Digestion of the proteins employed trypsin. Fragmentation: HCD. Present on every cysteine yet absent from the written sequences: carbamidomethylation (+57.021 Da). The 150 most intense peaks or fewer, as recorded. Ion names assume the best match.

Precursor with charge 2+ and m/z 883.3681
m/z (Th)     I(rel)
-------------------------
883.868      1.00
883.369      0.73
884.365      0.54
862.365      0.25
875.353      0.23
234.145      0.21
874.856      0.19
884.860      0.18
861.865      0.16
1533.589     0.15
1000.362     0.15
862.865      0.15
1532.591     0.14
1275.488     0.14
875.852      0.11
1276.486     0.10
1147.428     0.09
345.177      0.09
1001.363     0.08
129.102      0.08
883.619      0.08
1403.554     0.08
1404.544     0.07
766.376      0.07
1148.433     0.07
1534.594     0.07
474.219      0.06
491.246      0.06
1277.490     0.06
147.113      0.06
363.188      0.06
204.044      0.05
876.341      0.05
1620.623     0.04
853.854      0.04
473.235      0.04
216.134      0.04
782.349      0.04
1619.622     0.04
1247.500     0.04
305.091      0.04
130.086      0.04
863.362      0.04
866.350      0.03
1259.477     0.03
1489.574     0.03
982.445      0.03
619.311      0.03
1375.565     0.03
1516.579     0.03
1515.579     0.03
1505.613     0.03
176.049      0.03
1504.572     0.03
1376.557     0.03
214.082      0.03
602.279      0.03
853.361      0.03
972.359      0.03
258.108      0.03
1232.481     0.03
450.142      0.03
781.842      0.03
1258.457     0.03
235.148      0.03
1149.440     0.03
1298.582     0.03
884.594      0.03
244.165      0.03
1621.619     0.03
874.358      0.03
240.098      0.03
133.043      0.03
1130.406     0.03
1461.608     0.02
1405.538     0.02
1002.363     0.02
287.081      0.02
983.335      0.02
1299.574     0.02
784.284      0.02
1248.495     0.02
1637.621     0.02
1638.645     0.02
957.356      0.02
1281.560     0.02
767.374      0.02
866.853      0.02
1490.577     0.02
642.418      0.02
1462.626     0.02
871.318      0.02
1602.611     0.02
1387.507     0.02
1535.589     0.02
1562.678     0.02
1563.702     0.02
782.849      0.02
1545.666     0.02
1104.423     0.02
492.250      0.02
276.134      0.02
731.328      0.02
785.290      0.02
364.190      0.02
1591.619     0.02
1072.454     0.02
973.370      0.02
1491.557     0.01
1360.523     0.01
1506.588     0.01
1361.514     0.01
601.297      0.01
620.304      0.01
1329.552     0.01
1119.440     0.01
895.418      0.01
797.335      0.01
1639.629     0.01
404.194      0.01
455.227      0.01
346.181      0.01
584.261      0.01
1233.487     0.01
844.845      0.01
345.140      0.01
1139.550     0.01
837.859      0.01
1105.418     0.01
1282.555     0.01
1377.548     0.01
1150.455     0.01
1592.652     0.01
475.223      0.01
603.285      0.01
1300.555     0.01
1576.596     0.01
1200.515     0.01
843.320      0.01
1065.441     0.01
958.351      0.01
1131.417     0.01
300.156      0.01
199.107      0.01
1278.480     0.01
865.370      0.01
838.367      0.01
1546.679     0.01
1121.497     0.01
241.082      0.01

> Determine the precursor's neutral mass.
It comes to 1764.722 Da, via (m/z − 1.00728) × 2.

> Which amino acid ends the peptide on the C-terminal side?
Lysine [K].

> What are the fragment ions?
ion	m/z
y1 +K	147.11
y2 +S	234.15
y3 +E	363.19
y4 +Q	491.25
y5 +Q	619.31
y6 +F	766.38
y7 +E	895.42
y8 +S	982.45
y10 +CR	1298.58
y11^2 +Y	731.33
y12 +T	1562.68
y12^2	781.84
b1 +(carb)-C	204.04
b2 +T	305.09
b5 +YCR	784.28
b6 +S	871.32
b7 +E	1000.36
b8 +F	1147.43
b9 +Q	1275.49
b10 +Q	1403.55
b11 +E	1532.59
b12 +S	1619.62
y1-H2O	129.10
y1-NH3	130.09
y2-H2O	216.13
y3-H2O	345.18
y4-H2O	473.24
y4-NH3	474.22
y5-H2O	601.30
y5-NH3	602.28
y10-NH3	1281.56
y12-NH3	1545.67
b2-H2O	287.08
b3-H2O	450.14
b7-NH3	983.34
b8-NH3	1130.41
b9-NH3	1258.46
b11-NH3	1515.58
b12-NH3	1602.61
a1	176.05
a6	843.32
a8	1119.44
a9	1247.50
a12	1591.62
precursor-H2O^2	874.36
precursor-NH3^2	874.86
precursor^2	883.37
QE-H2O internal	240.10
QE internal	258.11
FQ internal	276.13
QES internal	345.14
FQQ internal	404.19
imm(C(cam))	133.04
y2+i	235.15
y3-H2O+i	346.18
y3+i	364.19
y4-NH3+i	475.22
y4+i	492.25
y5-NH3+i	603.29
y6+i	767.37
y12^2+i	782.35
y12^2+2i	782.85
b5+i	785.29
precursor-NH3^2+i	875.35
precursor-NH3^2+2i	875.85
precursor^2+i	883.87
precursor^2+2i	884.37
precursor^2+3i	884.86
b7+i	1001.36
b7+2i	1002.36
b8-NH3+i	1131.42
b8+i	1148.43
b8+2i	1149.44
a9+i	1248.50
b9+i	1276.49
b9+2i	1277.49
y10-NH3+i	1282.56
y10+i	1299.57
b11-NH3+i	1516.58
b11+i	1533.59
b11+2i	1534.59
b11+3i	1535.59
y12-NH3+i	1546.68
b12+i	1620.62
b12+2i	1621.62

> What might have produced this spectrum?
(carb)-CTYCRSEFQQESK
Conf.: near certain
Alternatives: nothing close

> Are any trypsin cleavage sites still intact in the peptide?
Yes, 1; the enzyme did not cut after R5.

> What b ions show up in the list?
b1, b2, b5, b6, b7, b8, b9, b10, b11 and b12.

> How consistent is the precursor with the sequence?
Computed m/z 883.3671, giving +1.2 ppm error.